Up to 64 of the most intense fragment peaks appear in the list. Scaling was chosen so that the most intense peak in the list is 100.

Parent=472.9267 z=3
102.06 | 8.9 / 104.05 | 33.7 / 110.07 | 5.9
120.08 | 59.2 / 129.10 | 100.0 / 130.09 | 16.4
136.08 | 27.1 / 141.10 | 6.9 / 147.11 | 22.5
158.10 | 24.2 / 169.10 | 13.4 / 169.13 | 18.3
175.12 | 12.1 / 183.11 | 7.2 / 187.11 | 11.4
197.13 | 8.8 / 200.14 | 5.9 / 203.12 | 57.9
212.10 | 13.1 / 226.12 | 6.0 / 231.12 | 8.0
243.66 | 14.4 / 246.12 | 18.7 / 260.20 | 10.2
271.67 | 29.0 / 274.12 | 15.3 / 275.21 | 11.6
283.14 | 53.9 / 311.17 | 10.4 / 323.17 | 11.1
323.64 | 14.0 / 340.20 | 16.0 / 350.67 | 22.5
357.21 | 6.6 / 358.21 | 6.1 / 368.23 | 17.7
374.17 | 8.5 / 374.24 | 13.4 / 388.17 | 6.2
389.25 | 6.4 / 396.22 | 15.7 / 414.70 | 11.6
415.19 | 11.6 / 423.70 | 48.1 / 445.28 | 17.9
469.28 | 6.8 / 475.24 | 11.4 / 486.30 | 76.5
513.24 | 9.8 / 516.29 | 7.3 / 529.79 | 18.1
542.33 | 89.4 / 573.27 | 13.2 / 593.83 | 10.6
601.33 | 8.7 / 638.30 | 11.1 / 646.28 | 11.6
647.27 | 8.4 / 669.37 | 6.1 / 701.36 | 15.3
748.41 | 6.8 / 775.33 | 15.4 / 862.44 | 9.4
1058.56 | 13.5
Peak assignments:
mz,ion
147.11,y1 +K
275.21,y2 +K
389.25,y3 +N
486.30,y4 +P
243.66,y4^2+
601.33,y5 +D
862.44,y7 +NF
1058.56,y9 +PV
529.79,y9^2+
593.83,y10^2+ +K
396.22,y10^3+
231.12,b2 +MV
669.37,b6
129.10,y1-18
130.09,y1-17
469.28,y4-17
203.12,a2
311.17,int(PVN)
340.20,int(PNK)
573.27,int(PVNFD)
104.05,imm M
120.08,imm F
Rank 1: MVKPVNFDPNKK
Confidence: confident
Could also be: none close
Modifications: none
Precursor mass error: -0.9 ppm
Backbone bonds with an ion: 9 of 11
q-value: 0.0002
From protein: Dipeptidyl peptidase IV (PBR_2849, D8DT96)
Protein positions: 463-474
Organism: Segatella baroniae
Neutral mass: 1415.758 Da
Order taken from the database: M1-V2, P4-V5

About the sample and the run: Origin (species): Segatella baroniae B14. The peptides come from proteins digested with trypsin. Spectra were recorded on Q Exactive HF using HCD fragmentation.